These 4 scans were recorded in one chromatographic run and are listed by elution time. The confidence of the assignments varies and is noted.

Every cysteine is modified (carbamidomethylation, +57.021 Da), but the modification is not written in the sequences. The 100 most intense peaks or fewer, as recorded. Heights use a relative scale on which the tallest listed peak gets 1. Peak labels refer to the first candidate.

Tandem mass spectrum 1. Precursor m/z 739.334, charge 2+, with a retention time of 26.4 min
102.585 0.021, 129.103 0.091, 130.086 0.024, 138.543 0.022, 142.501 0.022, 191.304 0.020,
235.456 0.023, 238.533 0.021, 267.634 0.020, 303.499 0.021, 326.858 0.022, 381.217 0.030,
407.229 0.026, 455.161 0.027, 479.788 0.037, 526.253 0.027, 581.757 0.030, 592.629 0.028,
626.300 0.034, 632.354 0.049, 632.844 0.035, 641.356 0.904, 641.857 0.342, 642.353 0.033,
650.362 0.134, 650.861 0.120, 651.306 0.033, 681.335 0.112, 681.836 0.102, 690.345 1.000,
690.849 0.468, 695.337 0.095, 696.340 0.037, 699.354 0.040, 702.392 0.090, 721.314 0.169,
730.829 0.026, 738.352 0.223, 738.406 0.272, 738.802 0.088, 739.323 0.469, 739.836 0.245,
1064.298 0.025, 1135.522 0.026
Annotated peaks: no assignments
Putative peptide: unassigned
Neutral mass: 1476.653 Da

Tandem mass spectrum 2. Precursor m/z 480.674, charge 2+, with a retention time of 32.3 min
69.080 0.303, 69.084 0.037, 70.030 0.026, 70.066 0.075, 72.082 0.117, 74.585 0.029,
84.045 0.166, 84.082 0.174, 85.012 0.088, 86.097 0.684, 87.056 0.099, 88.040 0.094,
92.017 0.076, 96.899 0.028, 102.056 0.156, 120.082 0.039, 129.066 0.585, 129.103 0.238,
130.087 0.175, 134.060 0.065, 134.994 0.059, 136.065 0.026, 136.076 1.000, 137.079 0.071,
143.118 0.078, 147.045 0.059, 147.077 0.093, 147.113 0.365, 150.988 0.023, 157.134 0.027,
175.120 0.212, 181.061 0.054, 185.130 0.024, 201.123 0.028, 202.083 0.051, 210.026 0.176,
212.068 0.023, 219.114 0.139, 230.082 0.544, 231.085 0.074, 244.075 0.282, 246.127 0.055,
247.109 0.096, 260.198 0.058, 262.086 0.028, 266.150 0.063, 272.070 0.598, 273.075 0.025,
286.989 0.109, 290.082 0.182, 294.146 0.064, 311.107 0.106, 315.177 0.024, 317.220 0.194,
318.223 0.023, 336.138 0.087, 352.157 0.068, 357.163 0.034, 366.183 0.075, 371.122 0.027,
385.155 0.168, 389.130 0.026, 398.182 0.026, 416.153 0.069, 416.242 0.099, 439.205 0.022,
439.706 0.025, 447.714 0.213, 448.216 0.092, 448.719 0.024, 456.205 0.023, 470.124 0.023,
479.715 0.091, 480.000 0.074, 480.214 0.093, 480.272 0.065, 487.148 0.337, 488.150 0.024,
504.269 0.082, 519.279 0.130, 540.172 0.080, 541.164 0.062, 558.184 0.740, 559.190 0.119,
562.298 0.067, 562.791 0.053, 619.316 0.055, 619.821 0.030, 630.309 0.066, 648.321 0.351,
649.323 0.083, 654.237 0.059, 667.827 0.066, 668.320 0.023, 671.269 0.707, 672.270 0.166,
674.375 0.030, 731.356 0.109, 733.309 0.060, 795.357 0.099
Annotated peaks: no assignments
Putative peptide: no reliable match
Neutral mass: 959.333 Da

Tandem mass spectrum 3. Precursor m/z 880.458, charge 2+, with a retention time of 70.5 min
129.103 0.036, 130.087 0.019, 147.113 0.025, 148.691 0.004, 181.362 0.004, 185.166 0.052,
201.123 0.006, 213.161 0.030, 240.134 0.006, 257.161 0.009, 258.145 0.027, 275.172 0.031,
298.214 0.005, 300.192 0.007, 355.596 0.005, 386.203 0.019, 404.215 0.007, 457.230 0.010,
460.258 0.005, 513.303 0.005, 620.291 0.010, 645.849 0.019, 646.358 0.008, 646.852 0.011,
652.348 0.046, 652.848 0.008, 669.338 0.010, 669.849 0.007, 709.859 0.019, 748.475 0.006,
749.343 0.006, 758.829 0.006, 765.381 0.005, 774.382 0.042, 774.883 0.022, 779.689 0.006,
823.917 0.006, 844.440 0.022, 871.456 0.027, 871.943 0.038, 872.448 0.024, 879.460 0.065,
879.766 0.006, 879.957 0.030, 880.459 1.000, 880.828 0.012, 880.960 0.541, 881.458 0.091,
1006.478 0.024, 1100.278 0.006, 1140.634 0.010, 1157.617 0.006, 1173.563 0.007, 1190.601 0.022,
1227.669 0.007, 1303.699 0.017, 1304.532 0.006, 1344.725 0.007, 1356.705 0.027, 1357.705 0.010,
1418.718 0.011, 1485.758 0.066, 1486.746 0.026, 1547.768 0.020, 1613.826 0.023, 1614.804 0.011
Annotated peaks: no assignments
Putative peptide: not identified
Neutral mass: 1758.901 Da

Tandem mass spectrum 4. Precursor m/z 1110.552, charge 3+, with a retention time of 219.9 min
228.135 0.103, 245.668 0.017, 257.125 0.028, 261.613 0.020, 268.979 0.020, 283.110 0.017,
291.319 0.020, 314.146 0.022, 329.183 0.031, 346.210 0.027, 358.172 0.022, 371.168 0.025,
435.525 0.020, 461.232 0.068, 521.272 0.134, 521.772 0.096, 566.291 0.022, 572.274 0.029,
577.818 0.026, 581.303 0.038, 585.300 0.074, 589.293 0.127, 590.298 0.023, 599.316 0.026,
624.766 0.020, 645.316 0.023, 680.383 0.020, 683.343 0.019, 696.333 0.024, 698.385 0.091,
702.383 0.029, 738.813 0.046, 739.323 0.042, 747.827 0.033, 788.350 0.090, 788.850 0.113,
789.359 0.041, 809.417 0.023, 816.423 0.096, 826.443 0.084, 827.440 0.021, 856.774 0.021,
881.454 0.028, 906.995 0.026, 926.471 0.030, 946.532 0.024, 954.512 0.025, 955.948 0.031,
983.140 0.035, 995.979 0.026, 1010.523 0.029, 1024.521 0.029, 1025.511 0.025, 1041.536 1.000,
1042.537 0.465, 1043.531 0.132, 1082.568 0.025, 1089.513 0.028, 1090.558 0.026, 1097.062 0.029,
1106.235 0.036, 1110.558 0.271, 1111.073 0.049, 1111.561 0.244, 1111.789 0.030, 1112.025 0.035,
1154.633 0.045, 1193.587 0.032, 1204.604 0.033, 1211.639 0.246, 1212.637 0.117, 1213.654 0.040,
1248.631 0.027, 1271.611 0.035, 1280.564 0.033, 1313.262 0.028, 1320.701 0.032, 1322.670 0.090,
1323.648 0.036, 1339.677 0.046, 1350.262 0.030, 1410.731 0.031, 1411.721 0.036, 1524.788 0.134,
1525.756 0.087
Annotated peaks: no assignments
Putative peptide: no confident match
Neutral mass: 3328.634 Da

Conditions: Taxonomy: Mus musculus. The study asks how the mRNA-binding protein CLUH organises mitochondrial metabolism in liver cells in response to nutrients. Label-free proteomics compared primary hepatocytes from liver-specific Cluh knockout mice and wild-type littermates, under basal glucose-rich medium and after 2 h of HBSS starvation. Conditions of this sample: material: primary hepatocytes; genotype: liver-specific Cluh knockout. Protein digestion was performed with trypsin. Instrument = Q Exactive; fragmentation = HCD.